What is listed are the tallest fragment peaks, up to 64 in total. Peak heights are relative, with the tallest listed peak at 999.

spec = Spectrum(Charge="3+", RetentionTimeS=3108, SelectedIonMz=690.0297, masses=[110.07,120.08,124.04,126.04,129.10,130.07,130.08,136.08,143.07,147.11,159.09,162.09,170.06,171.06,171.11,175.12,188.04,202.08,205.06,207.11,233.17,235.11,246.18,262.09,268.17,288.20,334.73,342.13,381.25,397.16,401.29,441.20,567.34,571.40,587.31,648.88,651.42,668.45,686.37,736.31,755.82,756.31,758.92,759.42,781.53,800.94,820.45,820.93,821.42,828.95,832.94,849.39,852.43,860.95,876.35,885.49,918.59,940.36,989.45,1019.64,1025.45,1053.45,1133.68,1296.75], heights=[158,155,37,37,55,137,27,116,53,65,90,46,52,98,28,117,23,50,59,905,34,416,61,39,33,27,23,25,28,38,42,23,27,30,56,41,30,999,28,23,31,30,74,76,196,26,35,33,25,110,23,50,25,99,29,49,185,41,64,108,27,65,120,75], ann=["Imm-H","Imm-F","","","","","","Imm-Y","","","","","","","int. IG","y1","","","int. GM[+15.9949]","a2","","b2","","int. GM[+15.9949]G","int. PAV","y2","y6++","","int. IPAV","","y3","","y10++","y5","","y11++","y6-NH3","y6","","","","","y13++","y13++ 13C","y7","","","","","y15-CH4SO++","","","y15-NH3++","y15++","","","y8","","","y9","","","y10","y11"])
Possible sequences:
1) SFIGM[+15.9949]GYYNTHIPAVILR | very high, 99%
Modifications: oxidation on M5; Matched intensity: 73%; Bond coverage: 13 of 17

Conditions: Organism(s): Triticum aestivum. Conditions of this sample: material: protoplasts; genotype: transient expression of TaSGT1-GFP; treatment: bait TaSGT1-GFP; time: 16 h after transfection; extract: immunoprecipitation eluate. Digestion enzyme: trypsin. Dissociation method: HCD.